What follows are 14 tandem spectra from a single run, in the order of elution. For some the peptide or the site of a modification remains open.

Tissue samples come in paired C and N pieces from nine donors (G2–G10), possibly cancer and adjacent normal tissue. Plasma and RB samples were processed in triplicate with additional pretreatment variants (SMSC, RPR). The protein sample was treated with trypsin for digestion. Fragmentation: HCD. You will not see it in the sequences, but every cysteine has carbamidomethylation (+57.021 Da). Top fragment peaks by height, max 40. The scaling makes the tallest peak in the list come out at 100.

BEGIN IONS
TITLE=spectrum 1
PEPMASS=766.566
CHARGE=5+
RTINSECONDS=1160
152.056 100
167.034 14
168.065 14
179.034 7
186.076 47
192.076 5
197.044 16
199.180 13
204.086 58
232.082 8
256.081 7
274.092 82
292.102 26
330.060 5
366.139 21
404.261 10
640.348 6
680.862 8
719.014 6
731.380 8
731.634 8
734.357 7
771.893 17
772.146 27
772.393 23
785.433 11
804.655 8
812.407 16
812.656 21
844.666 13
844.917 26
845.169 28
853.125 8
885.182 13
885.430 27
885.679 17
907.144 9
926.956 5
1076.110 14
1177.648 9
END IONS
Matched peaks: none made
Peptide call: not identified

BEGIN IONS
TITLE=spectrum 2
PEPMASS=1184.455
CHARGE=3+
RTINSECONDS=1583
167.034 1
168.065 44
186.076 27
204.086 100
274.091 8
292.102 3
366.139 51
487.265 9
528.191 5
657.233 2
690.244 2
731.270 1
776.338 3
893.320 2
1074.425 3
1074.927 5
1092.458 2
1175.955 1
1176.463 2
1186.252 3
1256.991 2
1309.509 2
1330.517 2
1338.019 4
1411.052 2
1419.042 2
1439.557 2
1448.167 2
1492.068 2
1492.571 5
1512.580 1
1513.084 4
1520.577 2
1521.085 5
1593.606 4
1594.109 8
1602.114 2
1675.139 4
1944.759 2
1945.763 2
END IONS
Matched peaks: 487.265 -> y4, 776.338 -> y6 +CE, 1092.458 -> y9 +GCV, 1309.509 -> y11 +GC, 893.320 -> b9-17, 168.065 -> HexNAc-2H2O oxonium, 186.076 -> HexNAc-H2O oxonium, 204.086 -> HexNAc oxonium, 366.139 -> HexHexNAc oxonium, 528.191 -> Hex2HexNAc oxonium, 1074.425 -> Y1^2, 1175.955 -> Y2^2, 1256.991 -> Y3^2, 1338.019 -> Y4^2, 1419.042 -> Y5^2, 1944.759 -> Y0, 1074.927 -> Y1^2+i, 1176.463 -> Y2^2+i, 1945.763 -> Y0+i
Peptide call: GNFSTEGCGCVCEPGWK with an N-glycan of about 1607 Da, composition not settled
Probability correct: 0.90
Other candidates: -

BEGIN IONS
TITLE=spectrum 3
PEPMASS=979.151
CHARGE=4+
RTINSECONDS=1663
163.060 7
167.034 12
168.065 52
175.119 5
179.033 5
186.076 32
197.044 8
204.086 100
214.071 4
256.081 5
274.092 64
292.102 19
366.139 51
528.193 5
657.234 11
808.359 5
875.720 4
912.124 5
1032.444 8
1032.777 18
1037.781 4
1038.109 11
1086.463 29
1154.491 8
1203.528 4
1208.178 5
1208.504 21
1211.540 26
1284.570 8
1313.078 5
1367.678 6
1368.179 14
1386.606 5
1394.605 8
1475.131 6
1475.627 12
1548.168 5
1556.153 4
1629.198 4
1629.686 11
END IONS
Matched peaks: none made
Peptide call: no reliable match

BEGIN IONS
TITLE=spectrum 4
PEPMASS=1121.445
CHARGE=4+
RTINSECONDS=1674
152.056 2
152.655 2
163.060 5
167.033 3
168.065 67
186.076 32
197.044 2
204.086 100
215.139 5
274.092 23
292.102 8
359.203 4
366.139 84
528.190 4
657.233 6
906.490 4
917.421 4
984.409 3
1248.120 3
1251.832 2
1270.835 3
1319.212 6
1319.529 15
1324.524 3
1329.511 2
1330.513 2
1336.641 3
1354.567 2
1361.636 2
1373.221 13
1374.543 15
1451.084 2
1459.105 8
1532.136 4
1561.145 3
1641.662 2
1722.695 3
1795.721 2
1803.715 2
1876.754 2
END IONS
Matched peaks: none made
Peptide call: unidentified

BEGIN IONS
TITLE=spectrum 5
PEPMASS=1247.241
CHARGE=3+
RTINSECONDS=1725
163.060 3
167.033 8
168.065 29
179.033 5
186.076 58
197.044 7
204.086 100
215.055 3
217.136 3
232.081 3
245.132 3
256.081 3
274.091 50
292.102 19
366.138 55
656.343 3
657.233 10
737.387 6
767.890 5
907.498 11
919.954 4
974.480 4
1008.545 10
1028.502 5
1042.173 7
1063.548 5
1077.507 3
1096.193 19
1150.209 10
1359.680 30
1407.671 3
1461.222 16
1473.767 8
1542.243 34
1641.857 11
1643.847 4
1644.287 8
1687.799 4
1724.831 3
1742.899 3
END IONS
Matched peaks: none made
Peptide call: no reliable match

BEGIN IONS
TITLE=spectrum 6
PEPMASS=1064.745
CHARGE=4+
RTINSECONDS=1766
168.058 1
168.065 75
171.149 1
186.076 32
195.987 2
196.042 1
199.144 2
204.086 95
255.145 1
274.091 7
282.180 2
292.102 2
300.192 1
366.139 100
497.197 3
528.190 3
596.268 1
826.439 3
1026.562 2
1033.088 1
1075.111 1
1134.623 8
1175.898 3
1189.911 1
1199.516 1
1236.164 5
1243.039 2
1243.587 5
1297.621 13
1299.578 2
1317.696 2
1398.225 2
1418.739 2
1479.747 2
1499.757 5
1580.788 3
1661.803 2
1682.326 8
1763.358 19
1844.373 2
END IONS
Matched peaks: 826.439 -> y7, 1026.562 -> y9 +SI, 199.144 -> b2 +VV, 300.192 -> b3 +T, 282.180 -> b3-18, 171.149 -> a2, 168.065 -> HexNAc-2H2O oxonium, 186.076 -> HexNAc-H2O oxonium, 204.086 -> HexNAc oxonium, 366.139 -> HexHexNAc oxonium, 528.190 -> Hex2HexNAc oxonium, 1033.088 -> Y0^2, 1134.623 -> Y1^2, 1236.164 -> Y2^2, 1398.225 -> Y4^2
Peptide call: VVTVAALGTNISIHKDEIGK, glycosylated (about 2191 Da of glycan, composition uncertain)
Probability correct: 0.90
Other candidates: -

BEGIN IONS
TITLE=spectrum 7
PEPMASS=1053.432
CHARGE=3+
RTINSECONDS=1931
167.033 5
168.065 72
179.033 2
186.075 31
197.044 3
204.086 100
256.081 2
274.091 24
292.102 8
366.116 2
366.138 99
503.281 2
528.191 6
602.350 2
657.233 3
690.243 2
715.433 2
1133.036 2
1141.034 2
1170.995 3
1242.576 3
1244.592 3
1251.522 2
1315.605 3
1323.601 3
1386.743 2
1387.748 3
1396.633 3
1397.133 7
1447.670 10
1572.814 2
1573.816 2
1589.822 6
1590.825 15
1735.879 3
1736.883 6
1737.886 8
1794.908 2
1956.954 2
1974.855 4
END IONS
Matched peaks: none made
Peptide call: unknown

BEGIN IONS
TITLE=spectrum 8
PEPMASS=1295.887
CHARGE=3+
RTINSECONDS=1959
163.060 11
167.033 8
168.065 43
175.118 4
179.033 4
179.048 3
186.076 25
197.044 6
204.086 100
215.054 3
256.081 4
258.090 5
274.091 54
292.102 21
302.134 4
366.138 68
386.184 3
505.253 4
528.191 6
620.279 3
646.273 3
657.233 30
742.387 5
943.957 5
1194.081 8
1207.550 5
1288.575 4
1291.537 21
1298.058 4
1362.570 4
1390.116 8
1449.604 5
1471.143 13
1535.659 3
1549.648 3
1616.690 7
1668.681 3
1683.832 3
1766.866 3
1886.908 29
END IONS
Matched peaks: none made
Peptide call: no peptide assigned

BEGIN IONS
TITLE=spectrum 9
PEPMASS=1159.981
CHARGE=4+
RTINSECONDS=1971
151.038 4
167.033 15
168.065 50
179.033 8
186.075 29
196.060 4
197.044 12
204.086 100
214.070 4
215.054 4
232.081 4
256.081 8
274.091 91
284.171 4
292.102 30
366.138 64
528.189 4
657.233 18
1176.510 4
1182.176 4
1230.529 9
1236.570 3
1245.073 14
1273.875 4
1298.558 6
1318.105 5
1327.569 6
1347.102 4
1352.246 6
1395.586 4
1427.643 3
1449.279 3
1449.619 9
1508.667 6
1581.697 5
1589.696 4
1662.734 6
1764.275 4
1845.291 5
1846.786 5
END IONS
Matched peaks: none made
Peptide call: no reliable match

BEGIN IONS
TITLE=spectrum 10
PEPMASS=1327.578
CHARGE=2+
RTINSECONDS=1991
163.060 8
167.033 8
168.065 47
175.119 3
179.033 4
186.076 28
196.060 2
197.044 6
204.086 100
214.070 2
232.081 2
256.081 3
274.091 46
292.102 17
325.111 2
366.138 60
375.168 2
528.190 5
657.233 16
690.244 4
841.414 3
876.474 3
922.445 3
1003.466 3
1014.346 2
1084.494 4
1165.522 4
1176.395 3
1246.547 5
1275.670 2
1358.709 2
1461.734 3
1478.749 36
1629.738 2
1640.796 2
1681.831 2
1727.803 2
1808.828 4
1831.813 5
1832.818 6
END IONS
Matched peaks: 175.119 -> y1 +R, 375.168 -> b3 +CTL, 168.065 -> HexNAc-2H2O oxonium, 186.076 -> HexNAc-H2O oxonium, 204.086 -> HexNAc oxonium, 366.138 -> HexHexNAc oxonium, 528.190 -> Hex2HexNAc oxonium, 841.414 -> Y2^2, 922.445 -> Y3^2, 1003.466 -> Y4^2, 1084.494 -> Y5^2, 1275.670 -> Y0, 1478.749 -> Y1, 1681.831 -> Y2
Peptide call: CTLIDALNVTR carrying about 1378 Da of N-glycan of unsettled composition
Probability correct: 0.90
Other candidates: -

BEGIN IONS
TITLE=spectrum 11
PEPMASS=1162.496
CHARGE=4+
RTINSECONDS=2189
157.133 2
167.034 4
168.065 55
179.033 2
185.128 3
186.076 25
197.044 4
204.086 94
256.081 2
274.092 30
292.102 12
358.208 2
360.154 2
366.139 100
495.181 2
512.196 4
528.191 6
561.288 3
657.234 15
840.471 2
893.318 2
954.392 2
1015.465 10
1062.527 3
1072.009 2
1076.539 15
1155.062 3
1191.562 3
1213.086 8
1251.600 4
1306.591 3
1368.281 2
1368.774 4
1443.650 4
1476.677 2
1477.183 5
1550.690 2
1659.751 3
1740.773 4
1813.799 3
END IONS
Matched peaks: none made
Peptide call: unassigned

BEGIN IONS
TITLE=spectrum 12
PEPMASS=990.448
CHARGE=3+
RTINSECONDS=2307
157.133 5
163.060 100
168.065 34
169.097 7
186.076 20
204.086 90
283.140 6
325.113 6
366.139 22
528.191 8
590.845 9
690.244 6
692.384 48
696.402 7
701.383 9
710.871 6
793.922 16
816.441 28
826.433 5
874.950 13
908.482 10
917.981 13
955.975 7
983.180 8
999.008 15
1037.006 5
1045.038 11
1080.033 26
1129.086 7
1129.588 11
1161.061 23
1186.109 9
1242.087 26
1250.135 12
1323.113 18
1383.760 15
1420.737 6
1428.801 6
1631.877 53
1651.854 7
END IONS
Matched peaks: none made
Peptide call: no confident match

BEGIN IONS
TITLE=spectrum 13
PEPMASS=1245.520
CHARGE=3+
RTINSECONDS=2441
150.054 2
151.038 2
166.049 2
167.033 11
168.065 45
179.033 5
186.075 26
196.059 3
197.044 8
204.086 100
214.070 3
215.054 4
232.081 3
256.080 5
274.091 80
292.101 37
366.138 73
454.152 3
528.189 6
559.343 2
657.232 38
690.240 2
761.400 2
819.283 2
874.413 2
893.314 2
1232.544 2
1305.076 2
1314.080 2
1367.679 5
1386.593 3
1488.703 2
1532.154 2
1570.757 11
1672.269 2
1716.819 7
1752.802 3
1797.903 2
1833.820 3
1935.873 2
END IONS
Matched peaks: none made
Peptide call: no reliable match

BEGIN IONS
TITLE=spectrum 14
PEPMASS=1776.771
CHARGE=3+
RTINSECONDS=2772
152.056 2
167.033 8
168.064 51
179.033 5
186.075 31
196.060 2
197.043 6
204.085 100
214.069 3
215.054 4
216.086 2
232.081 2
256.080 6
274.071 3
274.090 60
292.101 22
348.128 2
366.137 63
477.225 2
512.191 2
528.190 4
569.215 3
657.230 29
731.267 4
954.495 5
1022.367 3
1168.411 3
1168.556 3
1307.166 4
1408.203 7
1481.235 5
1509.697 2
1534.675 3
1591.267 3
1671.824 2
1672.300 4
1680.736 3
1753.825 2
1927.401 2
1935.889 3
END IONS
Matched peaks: none made
Peptide call: no confident match